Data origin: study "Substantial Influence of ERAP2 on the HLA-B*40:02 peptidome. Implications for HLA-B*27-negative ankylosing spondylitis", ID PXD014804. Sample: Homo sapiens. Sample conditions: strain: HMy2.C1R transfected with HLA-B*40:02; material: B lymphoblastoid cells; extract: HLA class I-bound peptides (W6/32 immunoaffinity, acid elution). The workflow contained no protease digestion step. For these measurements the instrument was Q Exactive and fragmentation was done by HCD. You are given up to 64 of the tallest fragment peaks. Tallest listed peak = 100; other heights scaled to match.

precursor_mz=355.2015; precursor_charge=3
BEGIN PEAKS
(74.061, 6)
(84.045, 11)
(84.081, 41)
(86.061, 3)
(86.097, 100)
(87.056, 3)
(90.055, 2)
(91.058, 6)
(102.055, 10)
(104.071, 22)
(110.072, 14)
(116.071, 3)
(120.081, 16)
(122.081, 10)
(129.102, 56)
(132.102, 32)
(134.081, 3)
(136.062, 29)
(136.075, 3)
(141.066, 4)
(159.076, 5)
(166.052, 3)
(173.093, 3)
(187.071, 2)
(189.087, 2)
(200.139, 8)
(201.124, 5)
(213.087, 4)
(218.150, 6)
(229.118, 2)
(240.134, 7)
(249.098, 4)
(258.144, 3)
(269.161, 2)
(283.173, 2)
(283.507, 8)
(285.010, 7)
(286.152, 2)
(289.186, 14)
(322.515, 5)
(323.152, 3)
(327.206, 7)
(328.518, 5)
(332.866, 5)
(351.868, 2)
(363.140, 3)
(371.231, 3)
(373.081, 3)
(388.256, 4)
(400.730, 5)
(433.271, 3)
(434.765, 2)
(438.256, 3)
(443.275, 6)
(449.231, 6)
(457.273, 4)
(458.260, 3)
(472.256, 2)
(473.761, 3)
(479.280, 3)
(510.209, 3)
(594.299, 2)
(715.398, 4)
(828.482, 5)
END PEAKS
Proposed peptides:
1. VEKLSTHHL (strong)
Modified residues: none
Molecular formula: C47H78N14O14
Mass error: +0.4 ppm
Explained intensity: 42%
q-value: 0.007
Organism: Homo sapiens
Neutral mass: 1062.583 Da
Order not fixed by the main ion series: V1-E2, K3-L4, S5-H7
Assigned peaks: 86.097 [imm L/I] | 84.081 [imm K-NH3] | 132.102 [y1] | 110.072 [imm H] | 84.045 [imm E-H2O] | 102.055 [imm E] | 74.061 [imm T] | 201.124 [a2] | 458.260 [internal-EKLS] | 473.761 [y8-H2O^2+] | 371.231 [internal-EKL] | 269.161 [y2] | 594.299 [y5] | 229.118 [b2]